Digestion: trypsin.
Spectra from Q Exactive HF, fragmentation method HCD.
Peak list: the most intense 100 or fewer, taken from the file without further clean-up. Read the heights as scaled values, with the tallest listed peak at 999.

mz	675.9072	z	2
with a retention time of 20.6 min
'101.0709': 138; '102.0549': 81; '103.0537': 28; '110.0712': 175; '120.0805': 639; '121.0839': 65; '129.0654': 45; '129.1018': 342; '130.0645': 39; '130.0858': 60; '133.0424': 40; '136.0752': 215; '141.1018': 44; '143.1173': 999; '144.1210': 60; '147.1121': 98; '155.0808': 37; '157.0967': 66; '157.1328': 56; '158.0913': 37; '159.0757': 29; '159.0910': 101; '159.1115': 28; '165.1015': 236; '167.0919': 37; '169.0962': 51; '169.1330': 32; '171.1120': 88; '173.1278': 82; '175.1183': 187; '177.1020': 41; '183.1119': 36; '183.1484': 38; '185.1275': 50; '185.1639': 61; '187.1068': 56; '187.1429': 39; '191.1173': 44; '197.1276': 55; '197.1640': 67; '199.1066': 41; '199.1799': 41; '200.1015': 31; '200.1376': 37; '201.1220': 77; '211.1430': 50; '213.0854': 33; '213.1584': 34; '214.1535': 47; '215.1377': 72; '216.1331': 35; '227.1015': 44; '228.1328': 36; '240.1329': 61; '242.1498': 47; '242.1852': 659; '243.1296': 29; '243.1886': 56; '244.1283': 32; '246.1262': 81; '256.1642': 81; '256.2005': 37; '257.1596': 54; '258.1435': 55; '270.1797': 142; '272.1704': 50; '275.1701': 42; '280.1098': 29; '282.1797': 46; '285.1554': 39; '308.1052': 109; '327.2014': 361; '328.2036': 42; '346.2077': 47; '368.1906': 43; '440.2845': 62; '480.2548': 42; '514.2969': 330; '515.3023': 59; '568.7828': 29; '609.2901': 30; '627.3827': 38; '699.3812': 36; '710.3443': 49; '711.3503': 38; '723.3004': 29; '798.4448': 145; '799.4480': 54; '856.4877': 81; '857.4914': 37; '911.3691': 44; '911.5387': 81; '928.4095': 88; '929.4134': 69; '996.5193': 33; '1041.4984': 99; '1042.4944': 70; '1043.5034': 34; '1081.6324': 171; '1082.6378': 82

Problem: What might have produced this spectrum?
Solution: (cam)-LVGLLGNLPAAQK [fairly high]

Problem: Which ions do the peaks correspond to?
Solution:
  147.1121 y1
  275.1701 y2
  346.2077 y3
  514.2969 y5
  627.3827 y6
  798.4448 y8
  1081.6324 y11
  171.1120 b1
  270.1797 b2
  327.2014 b3
  440.2845 b4
  129.1018 y1-18
  130.0858 y1-17
  257.1596 y2-18
  258.1435 y2-17
  143.1173 a1
  242.1852 a2
  240.1329 internal PAA
  282.1797 internal LPA
  285.1554 internal LGN
  368.1906 internal PAAQ
  101.0709 Q immonium
  144.1210 a1 isotope
  243.1886 a2 isotope
  328.2036 b3 isotope
  515.3023 y5 isotope
  799.4480 y8 isotope
  1082.6378 y11 isotope

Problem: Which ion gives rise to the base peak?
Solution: m/z 143.1173: a1, the first residue (L), charge 1+, minus CO.